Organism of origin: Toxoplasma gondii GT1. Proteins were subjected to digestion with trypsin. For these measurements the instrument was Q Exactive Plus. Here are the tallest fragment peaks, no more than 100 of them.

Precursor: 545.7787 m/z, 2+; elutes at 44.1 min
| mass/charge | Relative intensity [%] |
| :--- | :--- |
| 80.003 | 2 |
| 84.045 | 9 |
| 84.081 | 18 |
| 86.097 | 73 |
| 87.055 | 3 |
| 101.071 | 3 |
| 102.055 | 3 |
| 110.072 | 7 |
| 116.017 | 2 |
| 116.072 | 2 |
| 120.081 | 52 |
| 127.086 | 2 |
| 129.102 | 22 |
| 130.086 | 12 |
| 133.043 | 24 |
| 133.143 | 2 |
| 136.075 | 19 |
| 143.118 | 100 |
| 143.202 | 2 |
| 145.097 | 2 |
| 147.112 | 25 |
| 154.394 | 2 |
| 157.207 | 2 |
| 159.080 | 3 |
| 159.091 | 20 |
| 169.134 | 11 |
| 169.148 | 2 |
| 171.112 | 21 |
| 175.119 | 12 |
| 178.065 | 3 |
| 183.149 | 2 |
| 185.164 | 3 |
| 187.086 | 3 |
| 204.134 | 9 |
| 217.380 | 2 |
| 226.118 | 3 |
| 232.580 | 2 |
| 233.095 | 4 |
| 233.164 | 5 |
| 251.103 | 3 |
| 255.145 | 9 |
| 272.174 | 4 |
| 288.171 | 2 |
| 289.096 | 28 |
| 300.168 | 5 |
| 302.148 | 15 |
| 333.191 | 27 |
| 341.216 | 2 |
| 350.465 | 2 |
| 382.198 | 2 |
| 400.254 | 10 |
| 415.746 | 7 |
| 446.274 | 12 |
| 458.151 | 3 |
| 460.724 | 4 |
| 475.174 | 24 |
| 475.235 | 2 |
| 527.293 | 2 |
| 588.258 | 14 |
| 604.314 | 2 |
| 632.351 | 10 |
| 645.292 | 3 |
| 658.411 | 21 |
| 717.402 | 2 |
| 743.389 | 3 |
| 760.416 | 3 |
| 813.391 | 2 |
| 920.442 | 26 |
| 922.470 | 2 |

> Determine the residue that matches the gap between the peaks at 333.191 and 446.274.
A gap of 113.083 fits leucine or isoleucine (L/I), residue mass 113.084.

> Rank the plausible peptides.
1. AVC[+57.0215]QWLWK, 99%

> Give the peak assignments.
84.045 imm. Q-NH3 | 84.081 imm. K-NH3 | 86.097 imm. L/I | 101.071 imm. Q | 129.102 y1-H2O | 130.086 y1-NH3 | 133.043 imm. C(cam) | 143.118 a2 | 147.112 y1 | 159.091 imm. W | 171.112 b2 | 272.174 int WL-CO | 289.096 int C[+57.0215]Q | 300.168 int WL | 333.191 y2 | 446.274 y3 | 460.724 y6^2 | 475.174 int C[+57.0215]QW | 588.258 int C[+57.0215]QWL | 632.351 y4 | 743.389 y5-NH3 | 760.416 y5 | 920.442 y6

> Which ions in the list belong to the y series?
y1, y2, y3, y4, y5 and y6.

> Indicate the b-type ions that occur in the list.
b2.

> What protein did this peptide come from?
methionine--tRNA ligase (TGGT1_289300, S7VYI1), residues 375 to 382.

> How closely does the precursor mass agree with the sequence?
The mass error is -0.1 ppm, as the calculated m/z is 545.7788.